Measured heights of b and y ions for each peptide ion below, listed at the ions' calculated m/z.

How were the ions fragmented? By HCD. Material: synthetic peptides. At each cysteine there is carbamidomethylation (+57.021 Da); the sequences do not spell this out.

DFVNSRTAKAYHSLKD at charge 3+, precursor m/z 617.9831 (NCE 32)
134.045   14 <y1+>
262.140   58 <y2+>
263.103   89 <b2+>
300.161   8 <y5++>
362.171   11 <b3+>
375.224   8 <y3+>
381.693   6 <y6++>
417.211   8 <y7++>
462.256   22 <y4+>
481.259   6 <y8++>
545.786   11 <b10++>
599.315   28 <y5+>
627.317   3 <b11++>
688.868   19 <y12++>
695.847   28 <b12++>
719.347   6 <b6+>
739.363   25 <b13++>
745.889   83 <y13++>
762.378   11 <y6+>
795.423   100 <y14++>
820.395   3 <b7+>
833.415   17 <y7+>
859.952   6 <b15++>
891.432   8 <b8+>
1019.527   6 <b9+>

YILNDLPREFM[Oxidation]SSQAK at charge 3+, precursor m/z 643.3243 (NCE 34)
147.113   31 <y1+>
218.150   35 <y2+>
277.155   57 <b2+>
346.208   6 <y3+>
390.239   2 <b3+>
433.241   8 <y4+>
520.273   10 <y5+>
550.264   2 <y9++>
598.790   25 <y10++>
655.332   33 <y11++>
667.308   2 <y6+>
712.846   17 <y12++>
769.867   45 <y13++>
826.409   100 <y14++>
829.445   4 <b7+>
882.951   11 <y15++>
1099.520   2 <y9+>
1196.573   8 <y10+>
1424.684   1 <y12+>

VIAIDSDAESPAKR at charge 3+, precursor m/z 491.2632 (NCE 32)
175.119   20 <y1+>
213.160   63 <b2+>
236.156   3 <y4++>
279.672   5 <y5++>
284.197   18 <b3+>
303.214   3 <y2+>
374.251   3 <y3+>
379.711   12 <y7++>
437.225   11 <y8++>
471.304   34 <y4+>
480.741   39 <y9++>
538.254   73 <y10++>
558.336   56 <y5+>
594.796   39 <y11++>
630.315   100 <y12++>
686.857   11 <y13++>
687.378   42 <y6+>
758.416   39 <y7+>
873.442   22 <y8+>
960.474   30 <y9+>
1075.501   60 <y10+>
1188.585   2 <y11+>

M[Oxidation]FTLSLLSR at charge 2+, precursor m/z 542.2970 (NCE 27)
175.119   6 <y1+>
262.151   16 <y2+>
295.111   64 <b2+>
375.235   33 <y3+>
396.159   25 <b3+>
488.319   29 <y4+>
509.243   1 <b4+>
575.351   77 <y5+>
596.275   6 <b5+>
688.435   54 <y6+>
709.359   2 <b6+>
789.483   100 <y7+>
936.551   16 <y8+>

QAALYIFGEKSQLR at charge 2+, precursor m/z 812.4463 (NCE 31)
136.074   5 <Y immonium>
175.119   8 <y1+>
200.103   26 <b2+>
271.140   42 <b3+>
288.203   2 <y2+>
384.224   15 <b4+>
416.262   3 <y3+>
482.764   8 <y8++>
503.294   10 <y4+>
539.306   7 <y9++>
547.287   13 <b5+>
620.838   16 <y10++>
631.389   17 <y5+>
660.372   4 <b6+>
677.380   10 <y11++>
712.898   14 <y12++>
748.417   6 <y13++>
760.431   8 <y6+>
817.453   53 <y7+>
964.521   100 <y8+>
1077.605   70 <y9+>
1240.668   60 <y10+>
1353.753   16 <y11+>
1424.790   11 <y12+>

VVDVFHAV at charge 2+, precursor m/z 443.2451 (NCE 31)
118.086   2 <y1+>
189.123   3 <y2+>
199.144   42 <b2+>
314.171   20 <b3+>
326.182   100 <y3+>
473.251   34 <y4+>
572.319   16 <y5+>
687.346   83 <y6+>
768.404   2 <b7+>
786.414   24 <y7+>

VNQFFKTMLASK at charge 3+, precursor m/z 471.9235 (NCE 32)
147.113   52 <y1+>
209.637   2 <y4++>
214.119   28 <b2+>
234.145   83 <y2+>
305.182   61 <y3+>
342.177   11 <b3+>
389.728   11 <y7++>
418.266   48 <y4+>
463.262   19 <y8++>
489.246   5 <b4+>
536.797   31 <y9++>
549.307   39 <y5+>
600.826   17 <y10++>
634.329   8 <b11++>
650.354   100 <y6+>
657.847   64 <y11++>
778.449   54 <y7+>
865.457   2 <b7+>
925.518   52 <y8+>
1072.586   40 <y9+>

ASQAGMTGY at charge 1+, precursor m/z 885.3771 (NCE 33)
159.076   36 <b2+>
182.081   36 <y1+>
239.103   23 <y2+>
287.135   100 <b3+>
340.150   90 <y3+>
358.172   50 <b4+>
415.194   59 <b5+>
471.191   33 <y4+>
528.212   46 <y5+>
546.234   38 <b6+>
599.249   15 <y6+>
647.282   14 <b7+>
704.303   8 <b8+>

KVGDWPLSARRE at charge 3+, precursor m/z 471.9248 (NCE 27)
228.171   5 <b2+>
400.219   7 <b4+>
414.738   5 <y7++>
507.778   78 <y8++>
565.291   2 <y9++>
593.802   100 <y10++>
643.336   76 <y11++>

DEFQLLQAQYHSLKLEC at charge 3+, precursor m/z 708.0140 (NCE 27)
179.048   31 <y1+>
245.077   61 <b2+>
308.091   7 <y2+>
392.145   16 <b3+>
421.175   4 <y3+>
520.204   21 <b4+>
525.258   5 <y8++>
549.270   7 <y4+>
589.287   7 <y9++>
624.806   33 <y10++>
633.288   16 <b5+>
662.354   4 <y5+>
688.835   37 <y11++>
745.377   100 <y12++>
746.372   22 <b6+>
749.386   6 <y6+>
801.919   90 <y13++>
865.948   28 <y14++>
886.445   10 <y7+>
939.483   28 <y15++>
1049.508   4 <y8+>
1248.604   6 <y10+>

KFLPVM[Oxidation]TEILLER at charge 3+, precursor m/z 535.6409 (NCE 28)
175.119   12 <y1+>
265.668   9 <y4++>
276.171   4 <b2+>
304.162   22 <y2+>
322.211   9 <y5++>
366.709   26 <b6++>
389.255   55 <b3+>
417.246   63 <y3+>
437.256   3 <y7++>
481.754   10 <b8++>
486.307   12 <b4+>
510.773   6 <y8++>
530.330   95 <y4+>
538.296   4 <b9++>
585.376   55 <b5+>
608.834   25 <y10++>
643.414   100 <y5+>
732.411   19 <b6+>
772.456   22 <y6+>
833.459   9 <b7+>
873.504   57 <y7+>
962.502   27 <b8+>
1020.539   4 <y8+>
1075.586   10 <b9+>

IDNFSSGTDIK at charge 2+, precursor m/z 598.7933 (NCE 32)
147.113   13 <y1+>
229.118   67 <b2+>
260.197   34 <y2+>
343.161   34 <b3+>
375.224   8 <y3+>
476.271   4 <y4+>
490.230   4 <b4+>
533.293   18 <y5+>
620.325   41 <y6+>
707.357   100 <y7+>
854.425   36 <y8+>
968.468   52 <y9+>
1083.495   53 <y10+>

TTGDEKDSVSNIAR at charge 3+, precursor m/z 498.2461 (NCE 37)
175.119   13 <y1+>
203.103   20 <b2+>
246.156   22 <y2+>
359.240   17 <y3+>
375.151   3 <b4+>
473.283   25 <y4+>
495.272   14 <y9++>
504.194   1 <b5+>
559.794   6 <y10++>
560.315   100 <y5+>
617.307   2 <y11++>
645.818   10 <y12++>
659.383   21 <y6+>
696.342   5 <y13++>
746.416   53 <y7+>
834.348   4 <b8+>
861.442   78 <y8+>
989.537   11 <y9+>
1118.580   2 <y10+>

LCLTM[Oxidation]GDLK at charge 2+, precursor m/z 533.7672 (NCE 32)
147.113   16 <y1+>
260.197   44 <y2+>
274.122   99 <b2+>
340.668   1 <y6++>
375.224   4 <y3+>
387.206   6 <b3+>
397.210   1 <y7++>
432.245   17 <y4+>
477.225   21 <y8++>
488.254   3 <b4+>
579.281   18 <y5+>
680.328   71 <y6+>
793.412   100 <y7+>
807.338   3 <b7+>
953.443   35 <y8+>